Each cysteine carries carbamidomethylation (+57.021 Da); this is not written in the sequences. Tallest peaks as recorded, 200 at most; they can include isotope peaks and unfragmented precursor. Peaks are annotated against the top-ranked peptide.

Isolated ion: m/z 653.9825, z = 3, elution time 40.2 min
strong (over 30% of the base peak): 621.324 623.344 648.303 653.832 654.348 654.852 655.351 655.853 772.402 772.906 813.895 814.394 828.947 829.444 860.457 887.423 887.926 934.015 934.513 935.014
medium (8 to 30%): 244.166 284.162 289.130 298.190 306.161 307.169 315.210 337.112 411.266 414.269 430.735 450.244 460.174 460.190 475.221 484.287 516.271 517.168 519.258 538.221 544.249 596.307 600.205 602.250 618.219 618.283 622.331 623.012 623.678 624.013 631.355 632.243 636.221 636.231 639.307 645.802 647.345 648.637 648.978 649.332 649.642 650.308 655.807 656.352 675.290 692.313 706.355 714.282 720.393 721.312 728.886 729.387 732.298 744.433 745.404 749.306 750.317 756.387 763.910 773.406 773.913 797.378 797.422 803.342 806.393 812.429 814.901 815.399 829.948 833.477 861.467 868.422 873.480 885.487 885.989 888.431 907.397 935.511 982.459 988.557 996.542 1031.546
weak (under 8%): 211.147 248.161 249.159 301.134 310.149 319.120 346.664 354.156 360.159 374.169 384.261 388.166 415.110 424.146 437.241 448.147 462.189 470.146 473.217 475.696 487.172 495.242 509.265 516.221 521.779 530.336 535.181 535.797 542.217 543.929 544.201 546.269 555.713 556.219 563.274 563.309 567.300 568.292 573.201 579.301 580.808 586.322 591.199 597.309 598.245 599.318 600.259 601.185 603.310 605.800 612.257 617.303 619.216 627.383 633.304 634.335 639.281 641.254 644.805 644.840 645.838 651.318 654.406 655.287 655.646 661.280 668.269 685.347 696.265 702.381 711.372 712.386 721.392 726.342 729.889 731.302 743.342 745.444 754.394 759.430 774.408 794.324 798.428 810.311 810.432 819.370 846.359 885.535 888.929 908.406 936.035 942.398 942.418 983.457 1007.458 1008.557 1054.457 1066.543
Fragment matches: 248.161 is y2, 621.324 is y5, 720.393 is y6, 833.477 is y7, 996.542 is y8, 567.300 is y9²⁺, 756.387 is y12²⁺, 813.895 is y13²⁺, 887.423 is y14²⁺, 603.310 is y5-H2O, 702.381 is y6-H2O, 810.311 is b6-NH3, 555.713 is b8-NH3²⁺, 612.257 is b9-NH3²⁺, 306.161 is a2, 648.303 is parent-NH3³⁺, 374.169 is internal PEF, 475.221 is internal PEFT, 516.221 is internal TNYH, 556.219 is b8-NH3²⁺ isotope, 622.331 is y5 isotope, 648.637 is parent-NH3³⁺ isotope, 721.392 is y6 isotope, 814.394 is y13²⁺ isotope, 814.901 is y13²⁺ 2nd isotope, 815.399 is y13²⁺ 3rd isotope, 887.926 is y14²⁺ isotope, 888.431 is y14²⁺ 2nd isotope, 888.929 is y14²⁺ 3rd isotope
Match: WFDTNYHYIVPEFTK
ID confidence: confident
Elemental formula: C96H126N20O25; Matched intensity: 22%; Source protein: 5-methyltetrahydropteroyltriglutamate--homocysteine methyltransferase (metE, A0A444W3I8); Observed mass: 1958.926 Da

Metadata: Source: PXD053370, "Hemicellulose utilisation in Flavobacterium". Biological source: Flavobacterium sp. F52. The protein sample was treated with trypsin for digestion. Spectra from Orbitrap Fusion.